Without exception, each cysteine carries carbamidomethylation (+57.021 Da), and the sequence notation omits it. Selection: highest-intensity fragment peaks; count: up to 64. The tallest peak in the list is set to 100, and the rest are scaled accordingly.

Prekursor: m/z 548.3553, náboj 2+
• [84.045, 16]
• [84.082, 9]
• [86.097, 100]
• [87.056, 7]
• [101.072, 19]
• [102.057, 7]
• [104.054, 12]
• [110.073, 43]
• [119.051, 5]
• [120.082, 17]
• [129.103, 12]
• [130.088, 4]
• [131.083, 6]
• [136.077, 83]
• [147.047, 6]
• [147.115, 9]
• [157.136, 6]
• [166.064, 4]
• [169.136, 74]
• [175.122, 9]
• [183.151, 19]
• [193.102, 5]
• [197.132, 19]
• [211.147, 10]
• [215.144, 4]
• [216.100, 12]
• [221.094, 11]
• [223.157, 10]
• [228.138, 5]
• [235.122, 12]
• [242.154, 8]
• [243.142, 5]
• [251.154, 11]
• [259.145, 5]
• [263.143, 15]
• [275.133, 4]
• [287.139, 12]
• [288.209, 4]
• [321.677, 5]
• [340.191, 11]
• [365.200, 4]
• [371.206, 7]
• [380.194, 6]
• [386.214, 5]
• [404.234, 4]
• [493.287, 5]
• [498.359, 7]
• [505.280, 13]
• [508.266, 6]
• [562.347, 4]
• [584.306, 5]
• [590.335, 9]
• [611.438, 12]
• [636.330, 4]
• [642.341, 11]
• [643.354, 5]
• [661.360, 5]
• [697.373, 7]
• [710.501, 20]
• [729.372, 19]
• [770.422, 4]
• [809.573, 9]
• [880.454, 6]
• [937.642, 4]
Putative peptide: SAGAVVIILPR (60%); alternatively other (40%)
Ion assignments: [(86.10, "immonium L/I"), (131.08, "a2"), (175.12, "y1"), (216.10, "b3"), (228.14, "int GAV"), (259.15, "a4"), (287.14, "b4"), (386.21, "b5"), (611.44, "y5"), (710.50, "y6"), (809.57, "y7"), (937.64, "y9")]

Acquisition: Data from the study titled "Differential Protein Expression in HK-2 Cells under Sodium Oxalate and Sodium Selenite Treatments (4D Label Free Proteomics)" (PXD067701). The sample originates from Homo sapiens. Conditions of this sample: strain: HK-2; material: cells; treatment: sodium oxalate. Peptides were produced with trypsin as the protease. The instrument was Q Exactive, and the fragmentation method was HCD.